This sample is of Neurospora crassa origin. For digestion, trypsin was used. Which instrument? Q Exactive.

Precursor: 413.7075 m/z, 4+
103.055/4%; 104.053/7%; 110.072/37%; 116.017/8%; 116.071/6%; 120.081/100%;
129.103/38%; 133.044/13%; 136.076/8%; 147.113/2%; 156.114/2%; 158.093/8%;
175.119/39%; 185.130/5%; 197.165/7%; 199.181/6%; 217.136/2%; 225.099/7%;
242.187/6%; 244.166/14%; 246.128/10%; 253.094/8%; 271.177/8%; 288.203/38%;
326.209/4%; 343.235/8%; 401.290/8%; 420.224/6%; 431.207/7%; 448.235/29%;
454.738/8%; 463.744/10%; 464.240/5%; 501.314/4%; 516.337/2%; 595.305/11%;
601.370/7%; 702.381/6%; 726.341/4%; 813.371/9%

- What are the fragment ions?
  m/z 175.12: y1 +R
m/z 288.20: y2 +L
m/z 448.24: y3 +C(cam)
m/z 595.31: y4 +F
m/z 726.34: y5 +M
m/z 813.37: y6 +S
m/z 242.19: b2 +KI
m/z 343.24: b3 +T
m/z 702.38: b6 +PFD
m/z 420.22: b7^2+ +H
m/z 463.74: b8^2+ +S
m/z 158.09: y1-NH3
m/z 271.18: y2-NH3
m/z 431.21: y3-NH3
m/z 326.21: b3-NH3
m/z 454.74: b8-H2O^2+
m/z 225.10: int(HS)
m/z 253.09: int(DH)
m/z 104.05: immonium M
m/z 110.07: immonium H
m/z 120.08: immonium F
m/z 133.04: immonium C(cam)

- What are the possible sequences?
  1. KITPFDHSMFC(cam)LR, probability 0.99

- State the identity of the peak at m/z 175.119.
  That's y1 at m/z 175.119, in other words the last residue (R), charge 1+.

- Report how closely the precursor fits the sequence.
  We calculate m/z 413.7075, so the error is -0.1 ppm.